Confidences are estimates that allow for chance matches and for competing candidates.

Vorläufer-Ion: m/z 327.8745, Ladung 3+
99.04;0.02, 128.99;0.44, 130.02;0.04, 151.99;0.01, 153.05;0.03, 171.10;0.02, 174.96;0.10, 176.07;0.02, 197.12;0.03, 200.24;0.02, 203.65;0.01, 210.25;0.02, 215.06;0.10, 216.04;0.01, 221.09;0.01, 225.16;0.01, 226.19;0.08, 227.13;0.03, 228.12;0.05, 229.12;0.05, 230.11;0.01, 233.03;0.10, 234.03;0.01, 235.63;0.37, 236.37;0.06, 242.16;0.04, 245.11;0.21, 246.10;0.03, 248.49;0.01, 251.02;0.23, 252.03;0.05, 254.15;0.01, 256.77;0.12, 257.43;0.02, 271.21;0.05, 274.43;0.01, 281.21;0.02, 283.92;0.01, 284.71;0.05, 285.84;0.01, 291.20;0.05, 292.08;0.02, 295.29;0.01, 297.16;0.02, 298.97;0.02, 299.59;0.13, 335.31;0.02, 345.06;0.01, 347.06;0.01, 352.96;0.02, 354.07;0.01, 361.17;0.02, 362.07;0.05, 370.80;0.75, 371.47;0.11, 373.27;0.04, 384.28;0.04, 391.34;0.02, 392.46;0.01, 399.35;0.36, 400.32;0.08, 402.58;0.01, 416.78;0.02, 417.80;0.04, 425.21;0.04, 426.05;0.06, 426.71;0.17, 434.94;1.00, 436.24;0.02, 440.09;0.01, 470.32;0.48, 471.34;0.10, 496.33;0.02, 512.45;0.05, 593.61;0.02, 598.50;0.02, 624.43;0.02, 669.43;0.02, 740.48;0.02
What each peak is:
- 235.63: y4++
- 242.16: b2+
- 245.11: y2+
- 256.77: b5++
- 299.59: y5++
- 370.80: y7++
- 373.27: y3+
- 384.28: b4+
- 417.80: b8++
- 434.94: y8++
- 470.32: y4+
- 471.34: y4+ iso1
- 512.45: b5+
- 740.48: y7+
Hits:
  IKAAKPKPE (0.99)
PTMs: none
Formula: C45H80N12O12
Theoretical neutral mass: 980.6019 Da
Precursor mass error: -0.2 ppm
Protein: Enolase 1-1 (eno101, P40370)
Location: 262-270
Measured neutral mass: 980.602 Da
Order not shown by the fragments: none

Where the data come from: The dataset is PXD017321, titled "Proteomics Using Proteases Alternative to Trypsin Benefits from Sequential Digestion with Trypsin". Sample species: Schizosaccharomyces pombe OY26. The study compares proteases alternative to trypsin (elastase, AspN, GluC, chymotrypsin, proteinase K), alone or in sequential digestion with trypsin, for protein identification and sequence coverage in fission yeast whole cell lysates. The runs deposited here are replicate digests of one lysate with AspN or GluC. Recorded for this sample: strain: oy26; material: whole cell lysate; extract: in-gel digest with GluC. Protease for the digest: Glu-C. MS instrument: LTQ Orbitrap Elite | fragmentation: CID. Expect fragment mass errors of up to 0.5 m/z.